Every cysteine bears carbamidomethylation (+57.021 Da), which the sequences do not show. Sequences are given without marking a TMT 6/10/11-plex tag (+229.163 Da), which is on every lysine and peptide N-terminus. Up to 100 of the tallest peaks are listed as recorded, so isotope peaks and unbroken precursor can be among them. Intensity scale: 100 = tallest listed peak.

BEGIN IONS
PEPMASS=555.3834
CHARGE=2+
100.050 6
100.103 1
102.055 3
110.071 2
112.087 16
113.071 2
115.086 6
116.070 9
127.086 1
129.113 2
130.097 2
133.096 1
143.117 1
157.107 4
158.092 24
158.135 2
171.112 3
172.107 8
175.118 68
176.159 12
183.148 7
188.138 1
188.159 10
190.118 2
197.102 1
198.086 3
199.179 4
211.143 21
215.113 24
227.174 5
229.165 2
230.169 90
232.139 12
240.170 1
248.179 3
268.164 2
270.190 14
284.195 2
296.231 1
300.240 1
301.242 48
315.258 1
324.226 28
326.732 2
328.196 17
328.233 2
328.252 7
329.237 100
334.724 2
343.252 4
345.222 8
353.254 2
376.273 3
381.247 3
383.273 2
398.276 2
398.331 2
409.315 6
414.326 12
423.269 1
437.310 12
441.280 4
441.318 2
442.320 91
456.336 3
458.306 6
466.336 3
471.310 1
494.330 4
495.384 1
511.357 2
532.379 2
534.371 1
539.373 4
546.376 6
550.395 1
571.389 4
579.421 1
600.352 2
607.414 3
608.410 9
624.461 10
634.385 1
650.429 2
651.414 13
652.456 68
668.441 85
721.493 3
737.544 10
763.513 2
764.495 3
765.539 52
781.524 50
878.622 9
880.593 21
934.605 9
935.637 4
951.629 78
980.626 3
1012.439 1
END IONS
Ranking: {"VIPLLLGR": "99%"}
Matched intensity: 77% | Protein match: VWFA domain-containing protein (NEMVEDRAFT_v1g207953, A7S7E3) | Order not shown by the fragments: none
Peak labels: imm R-NH3 (112.087) | imm R (129.113) | internal-LG-CO (143.117) | y1-H2O (157.107) | y1-NH3 (158.092) | internal-LG (171.112) | y1 (175.118) | internal-IP-CO (183.148) | internal-LL-CO (199.179) | internal-IP (211.143) | y2-NH3 (215.113) | internal-LL (227.174) | whole tag (230.169) | y2 (232.139) | internal-LLG (284.195) | a1 (301.242) | internal-IPL (324.226) | y3-NH3 (328.196) | b1 (329.237) | y6++ (334.724) | y3 (345.222) | a2 (414.326) | internal-IPLL (437.310) | y4-NH3 (441.280) | b2 (442.320) | y4 (458.306) | internal-PLLLG (494.330) | b3 (539.373) | precursor-H2O++ (546.376) | y5 (571.389) | a4 (624.461) | y6-NH3 (651.414) | b4 (652.456) | y6 (668.441) | a5 (737.544) | y7-NH3 (764.495) | b5 (765.539) | y7 (781.524) | b6 (878.622) | b7 (935.637)

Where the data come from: The origin of the sample is Nematostella vectensis. Conditions of this sample: material: decellularized mesoglea (extracellular matrix). The digesting enzyme was trypsin. Data were collected on Q Exactive.